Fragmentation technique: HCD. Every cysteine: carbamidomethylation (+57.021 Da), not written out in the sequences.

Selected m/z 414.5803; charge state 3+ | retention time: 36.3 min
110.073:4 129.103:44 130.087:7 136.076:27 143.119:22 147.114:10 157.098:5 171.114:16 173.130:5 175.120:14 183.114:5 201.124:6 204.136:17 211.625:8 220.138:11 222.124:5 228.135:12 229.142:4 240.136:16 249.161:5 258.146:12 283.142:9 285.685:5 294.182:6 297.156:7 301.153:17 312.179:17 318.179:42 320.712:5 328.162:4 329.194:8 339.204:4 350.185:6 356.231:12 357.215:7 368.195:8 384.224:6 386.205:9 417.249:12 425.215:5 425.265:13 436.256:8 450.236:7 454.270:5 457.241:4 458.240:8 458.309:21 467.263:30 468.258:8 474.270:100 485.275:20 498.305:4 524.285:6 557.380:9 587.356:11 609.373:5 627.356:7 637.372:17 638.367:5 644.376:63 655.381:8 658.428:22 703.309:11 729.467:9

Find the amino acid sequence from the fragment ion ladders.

Precursor m/z 414.5803 at 3+ works out to 1240.719 Da neutral mass.

Reading the y ions from the C-terminus, with water plus a proton (19.018) as the start:
y1 147.114: +128.096 = K
y2 204.136: +57.022 = G
y3 318.179: +114.043 = N
y4 417.249: +99.070 = V
y5 474.270: +57.021 = G
y6 587.356: +113.086 = L/I
y7 644.376: +57.020 = G
The whole peptide (MH+) lies 597.35 above the last y ion, matching a gap of unknown composition

b ladder as read from the N-terminus, with a proton (1.007) as the base:
b2 258.146: +257.139 = a gap that may be E + K, or R + T (this step gives no order)
b3 386.205: +128.059 = Q
b4 485.275: +99.070 = V
b6 655.381: +170.106 = a gap that may be A + V, or G + L/I (this step gives no order)

Between the cleavages of b 485.275 and y 644.376, by the precursor mass: 113.08 = L/I

Combined: [gap 257.139]QVLGLGVNGK. These steps give only the mass of each gap. Leu and Ile weigh the same, so both are written L.

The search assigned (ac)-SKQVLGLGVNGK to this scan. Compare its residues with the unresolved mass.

- (ac)-SK: calculated 257.138, observed 257.139
The peptide's calculated mass is 1240.714 Da.

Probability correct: 99%
Assigned peaks: y1-H2O+ at 129.103, y1-NH3+ at 130.087, internal LG-CO at 143.119, y1+ at 147.114, internal GV at 157.098, internal LG at 171.114, y2+ at 204.136, internal QV at 228.135, b2-H2O+ at 240.136, b2+ at 258.146, y6++ at 294.182, y3-NH3+ at 301.153, y3+ at 318.179, internal GVNG at 328.162, internal KQV at 356.231, b3-H2O+ at 368.195, internal LGVN at 384.224, b3+ at 386.205, y4+ at 417.249, b9-NH3++ at 454.270, y5-NH3+ at 457.241, b4-H2O+ at 467.263, y5+ at 474.270, b4+ at 485.275, y6+ at 587.356, y7-NH3+ at 627.356, b6-H2O+ at 637.372, y7+ at 644.376, b6+ at 655.381